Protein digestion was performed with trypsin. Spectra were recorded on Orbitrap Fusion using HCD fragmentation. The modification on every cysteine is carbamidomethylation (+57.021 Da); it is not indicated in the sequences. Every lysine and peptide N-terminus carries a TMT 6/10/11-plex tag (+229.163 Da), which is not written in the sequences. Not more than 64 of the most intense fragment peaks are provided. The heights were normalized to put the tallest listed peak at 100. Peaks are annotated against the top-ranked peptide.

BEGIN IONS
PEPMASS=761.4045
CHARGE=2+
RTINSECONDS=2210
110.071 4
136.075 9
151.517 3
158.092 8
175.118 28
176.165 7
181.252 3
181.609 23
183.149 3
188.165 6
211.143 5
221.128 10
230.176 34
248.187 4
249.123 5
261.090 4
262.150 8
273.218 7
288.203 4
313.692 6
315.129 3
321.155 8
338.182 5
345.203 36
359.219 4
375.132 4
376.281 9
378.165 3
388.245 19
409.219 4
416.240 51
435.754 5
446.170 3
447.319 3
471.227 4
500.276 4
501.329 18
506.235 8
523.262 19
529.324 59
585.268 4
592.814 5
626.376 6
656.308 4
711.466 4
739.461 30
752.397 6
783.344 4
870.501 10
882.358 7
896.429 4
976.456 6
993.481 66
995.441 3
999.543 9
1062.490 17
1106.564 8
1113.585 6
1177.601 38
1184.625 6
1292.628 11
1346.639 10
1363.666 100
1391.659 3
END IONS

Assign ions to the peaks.
175.118: y1+ +R
338.182: y2+ +Y
409.219: y3+ +A
523.262: y4+ +N
783.344: y6+ +ME
896.429: y7+ +L
993.481: y8+ +P
1106.564: y9+ +L
1177.601: y10+ +A
345.203: b1+ +D
416.240: b2+ +A
529.324: b3+ +L
626.376: b4+ +P
739.461: b5+ +L
870.501: b6+ +M
999.543: b7+ +E
1113.585: b8+ +N
1184.625: b9+ +A
158.092: y1-NH3+
321.155: y2-NH3+
506.235: y4-NH3+
976.456: y8-NH3+
388.245: a2+
501.329: a3+
711.466: a5+
752.397: precursor-H2O++
183.149: internal-LP-CO
211.143: internal-LP
261.090: internal-ME
315.129: internal-ENA
375.132: internal-MEN
446.170: internal-MENA
471.227: internal-PLME
585.268: internal-PLMEN
656.308: internal-PLMENA
136.075: immonium Y

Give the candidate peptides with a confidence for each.
DALPLMENAYR (99%)